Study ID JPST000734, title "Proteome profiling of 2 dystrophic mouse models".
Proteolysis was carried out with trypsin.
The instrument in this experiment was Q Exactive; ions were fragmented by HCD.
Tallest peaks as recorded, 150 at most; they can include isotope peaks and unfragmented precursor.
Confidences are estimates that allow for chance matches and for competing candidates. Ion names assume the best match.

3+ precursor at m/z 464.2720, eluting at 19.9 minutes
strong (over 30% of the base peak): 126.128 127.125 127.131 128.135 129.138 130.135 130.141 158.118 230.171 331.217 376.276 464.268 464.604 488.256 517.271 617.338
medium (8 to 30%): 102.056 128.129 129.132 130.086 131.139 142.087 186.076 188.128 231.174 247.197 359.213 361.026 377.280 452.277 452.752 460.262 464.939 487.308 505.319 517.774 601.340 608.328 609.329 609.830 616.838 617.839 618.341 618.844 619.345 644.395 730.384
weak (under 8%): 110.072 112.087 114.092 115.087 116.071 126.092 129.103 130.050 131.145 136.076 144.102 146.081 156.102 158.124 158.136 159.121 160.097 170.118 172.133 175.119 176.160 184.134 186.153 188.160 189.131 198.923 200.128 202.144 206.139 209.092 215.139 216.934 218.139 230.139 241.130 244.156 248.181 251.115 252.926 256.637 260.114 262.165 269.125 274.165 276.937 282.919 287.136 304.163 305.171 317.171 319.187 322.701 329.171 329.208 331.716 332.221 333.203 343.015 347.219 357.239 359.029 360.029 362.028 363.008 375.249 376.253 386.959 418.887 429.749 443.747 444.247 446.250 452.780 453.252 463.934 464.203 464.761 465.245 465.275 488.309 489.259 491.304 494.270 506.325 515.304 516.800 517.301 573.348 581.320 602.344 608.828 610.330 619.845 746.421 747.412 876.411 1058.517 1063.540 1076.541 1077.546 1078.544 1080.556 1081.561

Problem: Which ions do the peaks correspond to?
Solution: 376.276 y1 +K[+229.1629] | 505.319 y2 +E | 331.217 y3++ +R | 452.277 y5++ +LE | 516.800 y6++ +E | 359.213 b1 +[+229.1629]-E | 488.256 b2 +E | 601.340 b3 +L | 730.384 b4 +E | 443.747 b5++ +R | 487.308 y2-H2O | 244.156 y2-H2O++ | 644.395 y3-NH3 | 322.701 y3-NH3++ | 460.262 a2 | 573.348 a3 | 464.268 p+++ | 102.056 imm(E) | 112.087 imm(R-NH3) | 230.171 whole tag | 126.128 tag reporter | 127.125 tag reporter | 127.131 tag reporter | 128.129 tag reporter | 128.135 tag reporter | 129.132 tag reporter | 129.138 tag reporter | 130.135 tag reporter | 130.141 tag reporter | 131.139 tag reporter | 131.145 tag reporter | 231.174 whole tag isotope | 331.716 y3++ isotope | 377.280 y1 isotope | 444.247 b5++ isotope | 452.780 y5++ isotope | 464.604 p+++ isotope | 464.939 p+++ 2nd isotope | 465.275 p+++ 3rd isotope | 488.309 y2-H2O isotope | 489.259 b2 isotope | 506.325 y2 isotope | 602.344 b3 isotope

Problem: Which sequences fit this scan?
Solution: [+229.1629]-EELEREK[+229.1629]
Estimated confidence: 0.98
Close rivals: nothing close

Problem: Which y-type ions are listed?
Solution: y1, y2, y3, y5 and y6.